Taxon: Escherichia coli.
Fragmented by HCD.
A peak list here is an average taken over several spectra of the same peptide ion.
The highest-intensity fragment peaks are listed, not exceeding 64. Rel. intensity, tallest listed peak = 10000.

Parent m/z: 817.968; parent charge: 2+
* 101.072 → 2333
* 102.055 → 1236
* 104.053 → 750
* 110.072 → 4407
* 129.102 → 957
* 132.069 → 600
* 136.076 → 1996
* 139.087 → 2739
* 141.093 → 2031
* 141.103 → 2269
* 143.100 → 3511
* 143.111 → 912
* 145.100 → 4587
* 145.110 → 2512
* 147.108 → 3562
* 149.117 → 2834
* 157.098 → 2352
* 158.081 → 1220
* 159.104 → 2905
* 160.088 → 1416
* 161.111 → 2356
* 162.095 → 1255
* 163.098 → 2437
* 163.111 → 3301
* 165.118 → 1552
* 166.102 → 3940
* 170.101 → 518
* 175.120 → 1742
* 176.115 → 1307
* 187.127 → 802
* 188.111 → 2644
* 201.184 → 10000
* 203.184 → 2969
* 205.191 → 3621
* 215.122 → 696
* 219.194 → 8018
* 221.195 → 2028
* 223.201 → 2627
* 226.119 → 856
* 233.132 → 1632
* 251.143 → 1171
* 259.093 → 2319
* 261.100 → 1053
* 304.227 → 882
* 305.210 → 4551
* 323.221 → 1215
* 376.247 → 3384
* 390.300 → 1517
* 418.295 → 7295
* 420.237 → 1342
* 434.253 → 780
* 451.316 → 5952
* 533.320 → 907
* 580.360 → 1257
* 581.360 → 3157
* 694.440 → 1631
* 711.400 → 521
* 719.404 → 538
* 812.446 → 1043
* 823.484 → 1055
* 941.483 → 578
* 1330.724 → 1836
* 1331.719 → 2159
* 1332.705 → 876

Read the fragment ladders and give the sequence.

In neutral form, the 2+ precursor at m/z 817.968 has a mass of 1633.921 Da.

Beginning at water plus a proton (19.018), read the y ions from the C-terminus:
y1 451.316: +432.298 = K(+304.21)
y2 580.360: +129.044 = E
y3 711.400: +131.040 = M
y4 812.446: +101.046 = T
y5 941.483: +129.037 = E
MH+ minus the last y ion: 693.45 = residues not identified by this step

b series, N-terminal end first, starting from the mass of a proton (1.007):
b1 418.295: +417.288 = L/I with the terminal +304.21
b2 581.360: +163.065 = Y
b3 694.440: +113.080 = L/I
b4 823.484: +129.044 = E

This spectrum was matched to (itraq8)-LYIETMEK(itraq8), which has a computed mass of 1633.921 Da. Note that the steps do not separate L from I.

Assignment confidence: 99%
Fragment assignments:
102.055  imm E
104.053  imm M
136.076  imm Y
305.210  cleaved tag
390.300  a1
418.295  b1
451.316  y1
580.360  y2
581.360  b2
694.440  b3
711.400  y3
812.446  y4
823.484  b4
941.483  y5